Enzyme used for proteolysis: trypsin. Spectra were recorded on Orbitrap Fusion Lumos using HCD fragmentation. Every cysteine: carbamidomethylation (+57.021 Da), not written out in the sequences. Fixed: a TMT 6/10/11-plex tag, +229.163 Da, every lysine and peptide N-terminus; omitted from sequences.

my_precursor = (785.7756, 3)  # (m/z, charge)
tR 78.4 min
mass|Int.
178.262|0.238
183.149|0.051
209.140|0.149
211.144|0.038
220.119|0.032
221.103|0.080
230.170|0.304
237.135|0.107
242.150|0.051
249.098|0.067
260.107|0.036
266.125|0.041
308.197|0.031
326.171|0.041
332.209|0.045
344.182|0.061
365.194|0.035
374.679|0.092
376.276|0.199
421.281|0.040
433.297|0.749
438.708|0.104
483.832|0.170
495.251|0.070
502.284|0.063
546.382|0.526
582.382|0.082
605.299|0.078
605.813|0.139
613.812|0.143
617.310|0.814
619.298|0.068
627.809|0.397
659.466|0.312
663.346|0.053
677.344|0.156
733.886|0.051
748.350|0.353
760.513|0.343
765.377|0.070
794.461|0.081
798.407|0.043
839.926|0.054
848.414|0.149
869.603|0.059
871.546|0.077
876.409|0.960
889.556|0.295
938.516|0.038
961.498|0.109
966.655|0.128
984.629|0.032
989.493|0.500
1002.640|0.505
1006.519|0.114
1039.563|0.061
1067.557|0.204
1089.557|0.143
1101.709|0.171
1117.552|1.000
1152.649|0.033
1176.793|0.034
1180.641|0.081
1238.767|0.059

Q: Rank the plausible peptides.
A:
* GTNDMQLQHVIETLIGK, probability 99%

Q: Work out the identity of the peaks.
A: {"y1": 376.28, "y2": 433.30, "y3": 546.38, "y4": 659.47, "y5": 760.51, "y6": 889.56, "y7": 1002.64, "y8": 1101.71, "y9": 1238.77, "b3": 502.28, "b4": 617.31, "b5": 748.35, "b6": 876.41, "b7": 989.49, "b8": 1117.55, "b9^2": 627.81, "b10^2": 677.34, "b11^2": 733.89, "b12^2": 798.41, "y6-H2O": 871.55, "y7-H2O": 984.63, "b9-NH3^2": 619.30, "b13-H2O^2": 839.93, "a6": 848.41, "a7": 961.50, "a8": 1089.56, "internal-HV-CO": 209.14, "internal-HV": 237.14, "internal-QL": 242.15, "internal-MQ": 260.11, "internal-QH": 266.13, "internal-IET-H2O": 326.17, "internal-IET": 344.18, "internal-QHV": 365.19, "tag ion": 230.17}